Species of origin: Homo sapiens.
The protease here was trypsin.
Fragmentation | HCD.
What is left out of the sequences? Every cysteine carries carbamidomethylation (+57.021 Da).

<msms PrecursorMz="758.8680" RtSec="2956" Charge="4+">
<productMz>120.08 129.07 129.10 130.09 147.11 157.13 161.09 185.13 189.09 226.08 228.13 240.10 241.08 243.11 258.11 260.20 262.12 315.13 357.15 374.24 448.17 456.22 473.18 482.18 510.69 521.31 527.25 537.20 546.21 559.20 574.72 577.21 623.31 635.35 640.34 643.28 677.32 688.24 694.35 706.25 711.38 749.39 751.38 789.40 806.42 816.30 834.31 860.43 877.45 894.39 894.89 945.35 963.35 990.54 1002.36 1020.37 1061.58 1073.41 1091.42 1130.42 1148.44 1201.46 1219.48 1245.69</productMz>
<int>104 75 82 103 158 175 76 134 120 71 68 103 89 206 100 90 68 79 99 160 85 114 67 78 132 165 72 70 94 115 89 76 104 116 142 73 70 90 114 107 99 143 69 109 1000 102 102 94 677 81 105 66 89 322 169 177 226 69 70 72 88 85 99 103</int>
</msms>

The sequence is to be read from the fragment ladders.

The precursor ion (m/z 758.8680, charge 4+) has a neutral mass of 3031.443 Da.

In the y series, reading runs from the C-terminus and begins at water plus a proton (19.018):
y1 147.11: +128.09 = K
y2 260.20: +113.09 = L/I
y3 374.24: +114.04 = N
y4 521.31: +147.07 = F
y5 635.35: +114.04 = N
y6 749.39: +114.04 = N
y7 806.42: +57.03 = G
y8 877.45: +71.03 = A
y9 990.54: +113.09 = L/I
y10 1061.58: +71.04 = A
y12 1245.69: +184.11 = a gap that could be A + L/I
What is left from the last y ion to MH+: 1786.76 = unidentified residues

b ladder (N-terminus first), start = proton (1.007):
b2 189.09: +188.08 = a gap that could be S + T
b ion 448.17: +259.08 = a gap that could be C(+57.02) + V, or M + Q
b ion 577.21: +129.04 = E
b ion 706.25: +129.04 = E
b ion 834.31: +128.06 = Q
b ion 963.35: +129.04 = E
b ion 1020.37: +57.02 = G
b ion 1091.42: +71.05 = A
b ion 1148.44: +57.02 = G
b ion 1219.48: +71.04 = A

Joining the ladders at b 1219.48 and y 1245.69: 568.29 = unidentified residues

From these steps alone: [gap 188.08][gap 259.08]EEQEGAGA[gap 568.29][gap 184.11]ALAGNNFNLK. Any L could be I.

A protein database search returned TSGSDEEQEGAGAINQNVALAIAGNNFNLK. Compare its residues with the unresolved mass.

TS accounts for the 188.08 gap (calc. 188.080).
GSD accounts for the 259.08 gap (calc. 259.080).
INQNV accounts for the 568.29 gap (calc. 568.297).
AL accounts for the 184.11 gap (calc. 184.121).
Peptide mass: 3031.448 Da (calculated).

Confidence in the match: 99%
Identified fragments:
- 120.08: imm F
- 129.07: int GA
- 129.10: y1-H2O
- 130.09: y1-NH3
- 147.11: y1
- 157.13: int AI-CO
- 161.09: a2
- 185.13: int AI
- 189.09: b2
- 228.13: int IN
- 240.10: int EQ-H2O
- 243.11: int NQ
- 258.11: int EQ
- 260.20: y2
- 262.12: int NF
- 315.13: b4-H2O
- 357.15: int NQN
- 374.24: y3
- 448.17: b5
- 456.22: int NQNV
- 521.31: y4
- 559.20: b6-H2O
- 577.21: b6
- 635.35: y5
- 688.24: b7-H2O
- 706.25: b7
- 749.39: y6
- 789.40: y7-NH3
- 806.42: y7
- 816.30: b8-H2O
- 834.31: b8
- 860.43: y8-NH3
- 877.45: y8
- 945.35: b9-H2O
- 963.35: b9
- 990.54: y9
- 1002.36: b10-H2O
- 1020.37: b10
- 1061.58: y10
- 1073.41: b11-H2O
- 1091.42: b11
- 1130.42: b12-H2O
- 1148.44: b12
- 1201.46: b13-H2O
- 1219.48: b13
- 1245.69: y12